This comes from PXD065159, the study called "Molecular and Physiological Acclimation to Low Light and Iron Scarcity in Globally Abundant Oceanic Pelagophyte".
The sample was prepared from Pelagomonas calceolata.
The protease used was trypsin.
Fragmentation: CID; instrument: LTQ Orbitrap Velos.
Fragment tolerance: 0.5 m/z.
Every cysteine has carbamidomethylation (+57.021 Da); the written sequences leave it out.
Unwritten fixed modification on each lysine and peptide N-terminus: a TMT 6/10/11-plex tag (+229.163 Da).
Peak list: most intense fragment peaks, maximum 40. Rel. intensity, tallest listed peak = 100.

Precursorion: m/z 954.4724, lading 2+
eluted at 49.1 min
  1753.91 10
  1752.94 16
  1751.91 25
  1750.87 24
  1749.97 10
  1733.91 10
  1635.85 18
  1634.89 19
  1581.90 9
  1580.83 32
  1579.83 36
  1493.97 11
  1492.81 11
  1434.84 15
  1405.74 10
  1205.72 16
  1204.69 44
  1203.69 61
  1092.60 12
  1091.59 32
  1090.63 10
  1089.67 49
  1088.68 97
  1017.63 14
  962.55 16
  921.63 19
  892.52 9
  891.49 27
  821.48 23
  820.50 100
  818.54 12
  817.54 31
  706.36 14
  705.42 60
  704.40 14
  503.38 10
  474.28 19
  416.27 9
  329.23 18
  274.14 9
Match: VSSSDDAAELTEAEVR
Confidence: high
Alternatives: none close
PTMs: only the fixed ones; Elemental formula: C75[13C]4H131N20[15N]O33; Calculated mass: 1906.9323 Da; Matched intensity: 81%; Backbone bonds with an ion: 12 of 15; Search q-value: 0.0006; From protein: Transcription initiation factor IIF subunit alpha (PCAL00307_LOCUS7249, A0A7S3ZS74); Stretches of unproven order: S4-D5, T11-E12, A13-E14
Labelled peaks: y2 274.14; b1 329.23; b2 416.27; y4 474.28; b3 503.38; y6 704.40; b5 705.42; b5 13C 706.36; y7 817.54; y7 13C 818.54; b6 820.50; b6 13C 821.48; b7 891.49; b7 13C 892.52; b8 962.55; y9 1017.63; y10 1088.68; y10 13C 1089.67; b9 1091.59; b9 13C 1092.60; y11 1203.69; y13 1405.74; b12 1434.84; y14 1492.81; y14 13C 1493.97; y15 1579.83; y15 13C 1580.83; b14 1634.89; b14 13C 1635.85; b15 1733.91